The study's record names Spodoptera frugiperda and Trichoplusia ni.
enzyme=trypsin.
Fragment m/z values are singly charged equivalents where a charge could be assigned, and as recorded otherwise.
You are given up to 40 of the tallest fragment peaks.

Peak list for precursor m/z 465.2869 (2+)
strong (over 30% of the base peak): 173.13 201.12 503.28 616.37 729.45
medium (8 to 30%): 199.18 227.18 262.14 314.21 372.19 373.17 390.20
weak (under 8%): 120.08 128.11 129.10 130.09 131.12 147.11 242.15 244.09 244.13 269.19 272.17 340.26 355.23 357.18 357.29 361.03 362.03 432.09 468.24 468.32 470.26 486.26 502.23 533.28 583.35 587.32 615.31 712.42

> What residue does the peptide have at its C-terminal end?
Residue: lysine (K).

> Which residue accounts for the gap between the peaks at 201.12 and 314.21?
With a residue mass of 113.08, leucine or isoleucine (L/I) matches the gap of 113.09.

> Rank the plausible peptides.
SLLILQDK
Posterior probability: 99%

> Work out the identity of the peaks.
y1-H2O at 129.10; y1-NH3 at 130.09; y1 at 147.11; a2 at 173.13; LL-CO internal at 199.18; b2 at 201.12; LL internal at 227.18; LQ internal at 242.15; QD internal at 244.09; y2-H2O at 244.13; y2 at 262.14; b3 at 314.21; LLI internal at 340.26; ILQ internal at 355.23; LQD internal at 357.18; y3-H2O at 372.19; y3-NH3 at 373.17; y3 at 390.20; LILQ internal at 468.32; ILQD internal at 470.26; y4-NH3 at 486.26; y4 at 503.28; y5 at 616.37; y6-NH3 at 712.42; y6 at 729.45

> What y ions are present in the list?
y1, y2, y3, y4, y5 and y6.